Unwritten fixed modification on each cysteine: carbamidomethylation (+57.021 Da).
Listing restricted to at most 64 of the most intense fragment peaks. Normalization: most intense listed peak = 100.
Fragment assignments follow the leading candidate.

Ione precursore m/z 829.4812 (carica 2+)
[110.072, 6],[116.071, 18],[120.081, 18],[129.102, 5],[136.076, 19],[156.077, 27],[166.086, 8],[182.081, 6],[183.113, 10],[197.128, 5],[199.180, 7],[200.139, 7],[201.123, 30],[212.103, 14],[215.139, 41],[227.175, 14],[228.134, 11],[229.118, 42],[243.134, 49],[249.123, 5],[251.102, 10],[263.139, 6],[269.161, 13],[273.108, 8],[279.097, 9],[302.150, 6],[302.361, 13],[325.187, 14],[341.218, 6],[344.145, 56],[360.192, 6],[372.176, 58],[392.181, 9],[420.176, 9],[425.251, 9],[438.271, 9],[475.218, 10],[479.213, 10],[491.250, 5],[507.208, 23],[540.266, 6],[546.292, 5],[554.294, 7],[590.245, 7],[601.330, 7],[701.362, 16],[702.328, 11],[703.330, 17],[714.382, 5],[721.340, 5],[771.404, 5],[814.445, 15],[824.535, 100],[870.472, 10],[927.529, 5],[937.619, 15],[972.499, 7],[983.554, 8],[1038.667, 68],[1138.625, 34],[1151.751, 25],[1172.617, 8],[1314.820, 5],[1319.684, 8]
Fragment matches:
m/z 824.535: y8
m/z 937.619: y9
m/z 1038.667: y10
m/z 1151.751: y11
m/z 1314.820: y12
m/z 229.118: b2
m/z 344.145: b3
m/z 507.208: b4
m/z 721.340: b6
m/z 703.330: b6-H2O
m/z 201.123: a2
m/z 479.213: a4
m/z 392.181: internal IDY
m/z 136.076: immonium Y
Best match: DIDYITIPAIVIVGR, probability 90%
Monoisotopic mass: 1656.9451 Da
Backbone bonds with an ion: 6 of 14
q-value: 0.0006
Source protein: CDP-diacylglycerol--glycerol-3-phosphate 3-phosphatidyltransferase (pgsA, A0AAN5T222)
Organism: Legionella pneumophila
Precursor neutral mass: 1656.948 Da
Order not fixed by the main ion series: D1-I2, P8-R15

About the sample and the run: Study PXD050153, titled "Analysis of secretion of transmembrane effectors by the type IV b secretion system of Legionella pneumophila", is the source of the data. This sample is of Legionella pneumophila origin. The study asks how transmembrane-domain effectors of Legionella pneumophila are secreted by the type IVb (Dot/Icm) secretion system. Bacterial crude membranes were separated on a sucrose density gradient into 12 fractions, and fractions were analysed by in-gel digestion and LC-MS/MS to profile effector localisation. Some inner membrane samples were urea-extracted before analysis. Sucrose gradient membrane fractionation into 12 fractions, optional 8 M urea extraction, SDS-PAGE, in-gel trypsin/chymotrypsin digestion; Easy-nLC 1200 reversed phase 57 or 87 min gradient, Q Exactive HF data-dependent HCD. The protein sample was treated with trypsin for digestion. Frag. method: HCD.